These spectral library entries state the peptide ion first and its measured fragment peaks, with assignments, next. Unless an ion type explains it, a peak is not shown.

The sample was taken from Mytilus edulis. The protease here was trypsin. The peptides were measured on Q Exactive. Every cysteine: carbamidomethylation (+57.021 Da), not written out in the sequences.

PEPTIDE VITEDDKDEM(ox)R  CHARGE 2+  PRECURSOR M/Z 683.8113
175.119: 27 [y1]
185.165: 100 [a2]
213.159: 35 [b2]
258.155: 16 [y2-CH4SO]
387.197: 14 [y3-CH4SO]
451.197: 13 [y3]
462.688: 15 [y7²⁺]
545.734: 40 [y9-CH4SO²⁺]
566.223: 14 [y4]
577.736: 47 [y9²⁺]
602.276: 16 [y10-CH4SO²⁺]
630.319: 16 [y5-CH4SO]
634.277: 17 [y10²⁺]
694.317: 12 [y5]
809.344: 16 [y6]
924.368: 20 [y7]
989.419: 25 [y8-CH4SO]
1090.460: 92 [y9-CH4SO]
1154.462: 52 [y9]
Estimated confidence: almost certain, 99%